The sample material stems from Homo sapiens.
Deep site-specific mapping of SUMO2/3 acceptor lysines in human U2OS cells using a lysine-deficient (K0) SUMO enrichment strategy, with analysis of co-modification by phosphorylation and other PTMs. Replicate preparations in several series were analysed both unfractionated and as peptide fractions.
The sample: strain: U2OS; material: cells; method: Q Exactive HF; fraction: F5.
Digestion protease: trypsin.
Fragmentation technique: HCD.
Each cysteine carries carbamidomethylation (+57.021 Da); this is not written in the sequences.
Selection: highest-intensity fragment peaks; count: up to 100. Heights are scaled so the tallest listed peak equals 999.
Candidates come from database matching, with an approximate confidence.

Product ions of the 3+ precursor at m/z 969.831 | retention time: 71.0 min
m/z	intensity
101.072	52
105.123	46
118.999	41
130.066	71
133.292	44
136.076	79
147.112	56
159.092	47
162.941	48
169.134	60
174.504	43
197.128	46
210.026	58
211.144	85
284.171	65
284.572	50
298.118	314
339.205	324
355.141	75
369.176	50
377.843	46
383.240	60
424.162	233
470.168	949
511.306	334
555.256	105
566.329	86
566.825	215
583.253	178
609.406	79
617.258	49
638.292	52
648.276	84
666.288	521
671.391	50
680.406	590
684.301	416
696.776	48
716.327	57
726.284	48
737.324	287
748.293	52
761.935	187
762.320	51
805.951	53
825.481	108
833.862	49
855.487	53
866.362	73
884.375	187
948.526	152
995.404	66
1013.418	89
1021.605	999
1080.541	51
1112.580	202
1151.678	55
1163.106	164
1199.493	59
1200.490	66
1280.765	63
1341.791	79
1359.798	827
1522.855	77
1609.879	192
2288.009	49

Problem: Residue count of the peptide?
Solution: Peptide length = 25 residues.

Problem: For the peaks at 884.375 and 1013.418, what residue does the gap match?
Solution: Subtraction gives 129.043, which matches the residue mass of glutamate (E) (129.043).

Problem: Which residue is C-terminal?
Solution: The residue is lysine (K).

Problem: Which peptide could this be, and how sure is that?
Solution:
- [-17.0265]-QWGDLTAEEWVSYPLQPVTDLLVHK	99%

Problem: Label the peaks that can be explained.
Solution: 1021.605 y9, 470.168 b4, 1359.798 y12, 680.406 y12^2, 666.288 b6-H2O, 684.301 b6, 511.306 y9^2, 339.205 int. PLQ, 298.118 b2, 737.324 b7-H2O, 566.825 y10-NH3^2, 1112.580 y19^2, 1609.879 y14, 884.375 b8, 761.935 y13^2, 583.253 b5, 1163.106 y20^2, 825.481 y7, 555.256 a5, 1013.418 b9, 566.329 y10-H2O^2, 211.144 int. PL, 136.076 imm. Y, 1341.791 y12-H2O, 609.406 y5, 1522.855 y13, 355.141 b3, 866.362 b8-H2O, 995.404 b9-H2O, 1200.490 b10 iso1, 284.171 y2, 383.240 y3, 169.134 int. PV-CO, 1199.493 b10, 147.112 y1, 101.072 imm. Q, 671.391 y12-H2O^2, 159.092 imm. W, 197.128 int. PV

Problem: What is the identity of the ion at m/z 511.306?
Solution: Peak m/z 511.306 -> y9^2: the last 9 residues (PVTDLLVHK), charge 2+.

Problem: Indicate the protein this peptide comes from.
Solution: Zinc finger protein 436 (ZNF436, Q9C0F3), residues 105 to 129.